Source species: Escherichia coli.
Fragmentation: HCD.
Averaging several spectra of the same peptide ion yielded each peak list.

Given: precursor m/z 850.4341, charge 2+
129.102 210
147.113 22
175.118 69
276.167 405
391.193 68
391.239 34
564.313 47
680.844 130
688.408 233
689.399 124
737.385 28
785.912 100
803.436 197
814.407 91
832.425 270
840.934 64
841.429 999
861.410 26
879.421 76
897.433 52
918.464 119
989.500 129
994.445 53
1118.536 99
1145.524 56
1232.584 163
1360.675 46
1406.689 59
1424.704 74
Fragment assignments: y1 at 175.12; y2 at 276.17; y3 at 391.19; y6 at 689.40; y7 at 803.44; y8 at 918.46; y9 at 989.50; y10 at 1118.54; y11 at 1232.58; y12 at 1360.68; y12++ at 680.84; y13++ at 737.39; y14++ at 785.91; b8 at 897.43; b13 at 1424.70; b5-H2O at 564.31; b8-H2O at 879.42; b9-NH3 at 994.45; b13-H2O at 1406.69; prec-H2O++ at 841.43
Call: EPIKNEAN(deam)NGLKN(deam)TR [90%]
PTMs: deamidation on N8 and deamidation on N13
Molecular formula: C70H118N22O27
Theoretical neutral mass: 1698.8537 Da
Protein: Peptidyl-prolyl cis-trans isomerase B (ppiB, P23869)
Position in protein: 66-80
Species: Escherichia coli
Stretches of unproven order: G10-K12